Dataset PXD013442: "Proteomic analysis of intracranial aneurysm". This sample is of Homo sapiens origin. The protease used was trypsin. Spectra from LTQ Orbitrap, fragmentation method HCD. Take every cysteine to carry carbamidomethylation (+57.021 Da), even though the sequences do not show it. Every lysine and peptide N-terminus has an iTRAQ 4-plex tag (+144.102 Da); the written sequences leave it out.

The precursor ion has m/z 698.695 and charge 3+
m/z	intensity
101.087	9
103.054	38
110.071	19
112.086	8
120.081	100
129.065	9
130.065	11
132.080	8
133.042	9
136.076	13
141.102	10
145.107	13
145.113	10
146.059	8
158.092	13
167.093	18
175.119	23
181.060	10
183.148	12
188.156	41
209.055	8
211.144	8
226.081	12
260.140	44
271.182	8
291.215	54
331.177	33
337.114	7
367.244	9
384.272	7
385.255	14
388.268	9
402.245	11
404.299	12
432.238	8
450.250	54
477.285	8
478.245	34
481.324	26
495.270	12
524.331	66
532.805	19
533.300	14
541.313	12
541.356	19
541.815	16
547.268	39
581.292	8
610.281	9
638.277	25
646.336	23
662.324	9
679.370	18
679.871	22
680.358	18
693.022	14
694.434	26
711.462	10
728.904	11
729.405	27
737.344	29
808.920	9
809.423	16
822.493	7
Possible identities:
1. DAFCVFEQNQGLPLRR - 99%
Calculated mass: 2093.0598 Da; Protein: Amine oxidase [copper-containing] 3 (AOC3, Q16853); Observed mass: 2093.063 Da
Peak labels:
112.086	R-17 immonium
120.081	F immonium
133.042	C(cam) immonium
158.092	y(1)-17
175.119	y(1)
183.148	internal LP-28
211.144	internal LP
260.140	b(1)
271.182	y(4)^2+
331.177	b(2)
367.244	internal PLR
450.250	a(3)
477.285	y(8)^2+
478.245	b(3)
524.331	y(4)-17
532.805	y(9)-17^2+
541.313	y(9)^2+
541.356	y(4)
541.815	y(9)^2+ iso1
610.281	a(4)
638.277	b(4)
679.370	y(11)^2+
679.871	y(11)^2+ iso1
693.022	precursor-17^3+
694.434	y(6)-17
711.462	y(6)
728.904	y(12)^2+
737.344	b(5)
808.920	y(13)^2+
809.423	y(13)^2+ iso1
822.493	y(7)-17